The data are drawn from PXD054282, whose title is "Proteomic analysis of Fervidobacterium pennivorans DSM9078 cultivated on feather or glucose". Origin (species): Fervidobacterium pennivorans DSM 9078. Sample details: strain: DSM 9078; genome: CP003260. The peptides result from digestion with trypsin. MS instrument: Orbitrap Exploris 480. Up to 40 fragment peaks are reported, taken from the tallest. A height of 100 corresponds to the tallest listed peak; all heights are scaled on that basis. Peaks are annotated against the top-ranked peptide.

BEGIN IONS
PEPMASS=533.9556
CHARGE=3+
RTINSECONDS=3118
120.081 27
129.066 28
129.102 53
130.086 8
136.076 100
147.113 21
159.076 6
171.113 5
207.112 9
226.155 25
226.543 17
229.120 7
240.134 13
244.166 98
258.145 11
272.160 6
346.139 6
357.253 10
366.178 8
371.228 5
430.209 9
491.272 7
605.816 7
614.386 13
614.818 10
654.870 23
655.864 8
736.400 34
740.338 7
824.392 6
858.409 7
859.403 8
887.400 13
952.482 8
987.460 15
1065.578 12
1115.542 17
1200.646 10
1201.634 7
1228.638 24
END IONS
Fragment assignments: 147.113 (y1+ +K); 244.166 (y2+ +P); 357.253 (y3+ +L); 614.386 (y5+ +EK); 654.870 (y10++); 736.400 (y11++ +Y); 491.272 (y11+++); 129.066 (b2+ +GA); 740.338 (b6+); 887.400 (b7+ +F); 129.102 (y1-H2O+); 130.086 (y1-NH3+); 226.155 (y2-H2O+); 229.120 (int(VE)); 240.134 (int(EK-H2O)); 258.145 (int(EK)); 371.228 (int(EKL)); 120.081 (Imm-F); 136.076 (Imm-Y)
Candidate: GAYYREFVEKLPK, 0.99
Mods: none; Calculated mass: 1598.8457 Da; Intensity explained: 71%; Bonds covered: 8 of 12; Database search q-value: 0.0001; Protein: Hydroxylamine reductase (hcp, H9UDV4); Protein's organism: Fervidobacterium pennivorans